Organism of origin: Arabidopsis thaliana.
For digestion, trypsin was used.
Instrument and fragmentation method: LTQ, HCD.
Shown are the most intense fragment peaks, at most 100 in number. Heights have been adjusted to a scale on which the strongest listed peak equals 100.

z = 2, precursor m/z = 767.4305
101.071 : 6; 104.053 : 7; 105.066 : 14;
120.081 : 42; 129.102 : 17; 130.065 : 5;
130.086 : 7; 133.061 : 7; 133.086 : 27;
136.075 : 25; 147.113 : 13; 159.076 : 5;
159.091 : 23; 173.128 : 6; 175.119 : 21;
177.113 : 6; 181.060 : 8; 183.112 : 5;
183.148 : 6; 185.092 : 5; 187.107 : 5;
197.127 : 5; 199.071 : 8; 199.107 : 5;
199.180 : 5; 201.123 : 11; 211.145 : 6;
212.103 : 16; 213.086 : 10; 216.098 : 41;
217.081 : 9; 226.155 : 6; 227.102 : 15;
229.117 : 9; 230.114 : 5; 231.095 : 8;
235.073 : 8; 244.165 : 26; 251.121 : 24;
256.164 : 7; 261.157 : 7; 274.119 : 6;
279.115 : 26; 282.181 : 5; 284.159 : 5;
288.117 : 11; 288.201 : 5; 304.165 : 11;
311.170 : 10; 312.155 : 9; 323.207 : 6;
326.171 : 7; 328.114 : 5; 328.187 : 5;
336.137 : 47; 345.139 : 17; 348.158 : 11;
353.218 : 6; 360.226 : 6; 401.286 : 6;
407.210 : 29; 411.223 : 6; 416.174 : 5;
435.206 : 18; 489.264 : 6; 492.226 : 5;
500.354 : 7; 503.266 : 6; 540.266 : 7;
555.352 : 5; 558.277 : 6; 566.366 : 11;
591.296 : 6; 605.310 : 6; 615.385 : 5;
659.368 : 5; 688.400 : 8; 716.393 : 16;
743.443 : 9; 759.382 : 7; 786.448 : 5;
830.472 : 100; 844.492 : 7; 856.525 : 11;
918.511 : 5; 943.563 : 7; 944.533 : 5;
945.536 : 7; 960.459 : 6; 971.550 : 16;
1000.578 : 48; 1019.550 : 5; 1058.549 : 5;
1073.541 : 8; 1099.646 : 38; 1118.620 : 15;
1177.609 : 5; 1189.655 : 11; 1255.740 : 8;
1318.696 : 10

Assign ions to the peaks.
175.119 (y1), 830.472 (y8), 943.563 (y9), 1000.578 (y10), 1099.646 (y11), 1255.740 (y13), 279.115 (b2), 336.137 (b3), 435.206 (b4), 591.296 (b6), 716.393 (y7-NH3), 251.121 (a2), 407.210 (a4), 256.164 (internal GVV), 304.165 (internal FGV), 104.053 (imm M), 120.081 (imm F)

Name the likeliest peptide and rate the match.
MFGVVGIPVTSLASR
Probability correct: 0.99
Close rivals: none

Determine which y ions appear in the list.
y1, y8, y9, y10, y11 and y13.